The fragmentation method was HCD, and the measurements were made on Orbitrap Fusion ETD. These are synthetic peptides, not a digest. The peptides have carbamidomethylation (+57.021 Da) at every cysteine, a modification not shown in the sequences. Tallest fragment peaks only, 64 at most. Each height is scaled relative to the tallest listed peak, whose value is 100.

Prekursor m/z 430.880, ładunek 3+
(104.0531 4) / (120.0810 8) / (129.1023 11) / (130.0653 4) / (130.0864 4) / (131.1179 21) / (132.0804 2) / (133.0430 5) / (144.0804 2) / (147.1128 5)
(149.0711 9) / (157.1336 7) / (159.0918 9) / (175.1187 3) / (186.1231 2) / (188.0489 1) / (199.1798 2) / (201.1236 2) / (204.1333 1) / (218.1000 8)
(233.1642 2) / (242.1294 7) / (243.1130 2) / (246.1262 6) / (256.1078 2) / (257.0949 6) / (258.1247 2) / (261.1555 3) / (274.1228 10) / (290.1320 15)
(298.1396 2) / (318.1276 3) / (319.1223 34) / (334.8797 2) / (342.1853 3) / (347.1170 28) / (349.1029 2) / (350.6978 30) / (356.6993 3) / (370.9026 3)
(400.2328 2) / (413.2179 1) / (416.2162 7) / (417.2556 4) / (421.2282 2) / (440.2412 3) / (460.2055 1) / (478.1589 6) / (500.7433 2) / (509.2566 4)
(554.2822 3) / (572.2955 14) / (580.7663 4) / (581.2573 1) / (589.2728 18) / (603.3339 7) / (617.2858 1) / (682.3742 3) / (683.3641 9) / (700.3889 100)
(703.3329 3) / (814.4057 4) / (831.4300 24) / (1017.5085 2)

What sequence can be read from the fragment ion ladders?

The uncharged mass of the precursor at m/z 430.880 (3+) is 1289.618 Da.

The y series goes from the C-terminus, and its starting value is water plus a proton (19.018):
y1 147.1128: +128.0950 = K
y2 261.1555: +114.0427 = N
y3 417.2556: +156.1001 = R
y4 603.3339: +186.0783 = W
y5 700.3889: +97.0550 = P
y6 831.4300: +131.0411 = M
y7 1017.5085: +186.0785 = W
Last y ion to whole peptide (MH+): 273.12 = a gap (could be C(+57.02) + L/I, or S + W, in either order)

b fragments, read from the N-terminus, starting with one proton (1.007):
b2 274.1228: +273.1155 = a gap (could be C(+57.02) + L/I, or S + W, in either order)
b3 460.2055: +186.0827 = W

Sequence with mass gaps: [273.1155]WMPWRNK.

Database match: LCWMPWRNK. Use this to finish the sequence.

273.1155 = LC[Carbamidomethyl] (calculated 273.115)
Calculated mass 1289.616 Da; observed 1289.618 Da.

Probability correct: 0.99
Peaks accounted for: 104.0531 Imm-M | 129.1023 y1-H2O | 130.0864 y1-NH3 | 133.0430 Imm-C(cam) | 147.1128 y1 | 159.0918 Imm-W | 246.1262 a2 | 256.1078 b2-H2O | 261.1555 y2 | 274.1228 b2 | 290.1320 WM-CO internal | 318.1276 WM internal | 319.1223 CW-CO internal | 342.1853 y5-NH3^2 | 347.1170 CW internal | 350.6978 y5^2 | 400.2328 y3-NH3 | 416.2162 y6^2 | 417.2556 y3 | 440.2412 PWR internal | 460.2055 b3 | 478.1589 CWM internal | 500.7433 y7-NH3^2 | 509.2566 y7^2 | 554.2822 PWRN internal | 580.7663 y8-NH3^2 | 589.2728 y8^2 | 603.3339 y4 | 683.3641 y5-NH3 | 700.3889 y5 | 814.4057 y6-NH3 | 831.4300 y6 | 1017.5085 y7